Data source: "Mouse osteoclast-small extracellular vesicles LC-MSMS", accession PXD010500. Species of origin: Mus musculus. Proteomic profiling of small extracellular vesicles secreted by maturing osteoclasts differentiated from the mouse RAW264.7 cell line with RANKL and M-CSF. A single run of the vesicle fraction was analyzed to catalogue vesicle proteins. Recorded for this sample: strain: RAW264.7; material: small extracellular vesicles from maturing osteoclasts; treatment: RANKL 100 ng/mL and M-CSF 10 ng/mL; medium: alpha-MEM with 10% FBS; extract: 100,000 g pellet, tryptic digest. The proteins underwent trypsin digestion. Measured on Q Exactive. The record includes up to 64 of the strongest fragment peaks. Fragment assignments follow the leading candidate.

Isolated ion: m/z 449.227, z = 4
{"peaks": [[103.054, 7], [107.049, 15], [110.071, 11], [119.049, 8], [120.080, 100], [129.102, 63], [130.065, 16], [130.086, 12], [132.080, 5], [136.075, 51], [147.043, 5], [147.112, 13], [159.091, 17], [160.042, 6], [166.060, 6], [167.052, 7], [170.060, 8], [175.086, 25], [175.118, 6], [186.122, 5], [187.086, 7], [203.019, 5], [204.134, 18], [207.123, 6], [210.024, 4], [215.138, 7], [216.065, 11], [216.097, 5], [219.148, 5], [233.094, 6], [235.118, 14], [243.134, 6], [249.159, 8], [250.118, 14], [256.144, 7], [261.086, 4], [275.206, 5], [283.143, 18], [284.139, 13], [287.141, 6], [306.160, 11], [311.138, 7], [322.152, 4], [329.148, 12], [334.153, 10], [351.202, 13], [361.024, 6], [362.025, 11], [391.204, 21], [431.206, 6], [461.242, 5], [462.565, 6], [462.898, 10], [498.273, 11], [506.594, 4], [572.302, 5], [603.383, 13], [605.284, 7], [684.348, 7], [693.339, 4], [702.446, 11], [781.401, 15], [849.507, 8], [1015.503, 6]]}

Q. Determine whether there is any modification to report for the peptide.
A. None to report.

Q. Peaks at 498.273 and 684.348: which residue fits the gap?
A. They sit 186.075 apart, and that matches tryptophan (W) (residue mass 186.079).

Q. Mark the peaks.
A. 147.11 is y1; 204.13 is y2; 351.20 is y3; 498.27 is y4; 684.35 is y5; 781.40 is y6; 1015.50 is y8; 572.30 is y9++; 391.20 is b3; 129.10 is y1-H2O; 130.09 is y1-NH3; 186.12 is y2-H2O; 693.34 is y11-H2O++; 261.09 is b2-NH3; 250.12 is a2; 207.12 is internal-PH-CO; 215.14 is internal-IE-CO; 235.12 is internal-PH; 243.13 is internal-IE; 256.14 is internal-PW-CO; 284.14 is internal-PW; 306.16 is internal-WF-CO; 334.15 is internal-WF; 431.21 is internal-PWF; 110.07 is imm(H); 120.08 is imm(F); 136.08 is imm(Y); 159.09 is imm(W)

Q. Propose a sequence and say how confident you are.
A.
  NYIEMKPHPWFFGK, probability 99%

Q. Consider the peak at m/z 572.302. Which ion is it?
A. At m/z 572.302 the ion is y9++, which denotes the last 9 residues (KPHPWFFGK), charge 2+.

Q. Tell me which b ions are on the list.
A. b3.